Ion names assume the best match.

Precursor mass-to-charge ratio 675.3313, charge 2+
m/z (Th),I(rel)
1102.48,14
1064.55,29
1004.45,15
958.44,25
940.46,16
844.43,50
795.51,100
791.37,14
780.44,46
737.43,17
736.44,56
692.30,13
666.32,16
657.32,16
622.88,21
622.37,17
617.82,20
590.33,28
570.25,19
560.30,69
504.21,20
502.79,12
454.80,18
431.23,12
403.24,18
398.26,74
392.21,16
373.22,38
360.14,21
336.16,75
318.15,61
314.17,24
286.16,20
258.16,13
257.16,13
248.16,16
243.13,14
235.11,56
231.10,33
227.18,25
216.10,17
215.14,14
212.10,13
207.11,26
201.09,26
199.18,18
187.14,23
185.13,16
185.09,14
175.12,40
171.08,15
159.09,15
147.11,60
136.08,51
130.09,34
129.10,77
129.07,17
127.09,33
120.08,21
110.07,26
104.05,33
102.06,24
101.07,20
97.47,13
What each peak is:
147.11,y1 +K
248.16,y2 +T
392.21,y4 +GS
502.79,y9^2+
560.30,y10^2+ +D
617.82,y11^2+ +D
958.44,b8
1102.48,b10 +GS
129.10,y1-H2O
130.09,y1-NH3
666.32,precursor-H2O^2+
102.06,immonium E
Peptide: DDDRITLEGSTK (prob. 0.99)
PTMs: none
Elemental formula: C54H92N16O24
Precursor error: +0.7 ppm
From protein: Sodium channel regulatory subunit beta-4 (Scn4b, Q7M729)
Taxon: Mus musculus
Neutral mass: 1348.648 Da
Residues whose order the peaks leave open: R4-E8, G9-S10

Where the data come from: The analysed material came from Mus musculus. The sample: genotype: wild type. The digest was prepared with trypsin. Instrument: Q Exactive Plus, HCD.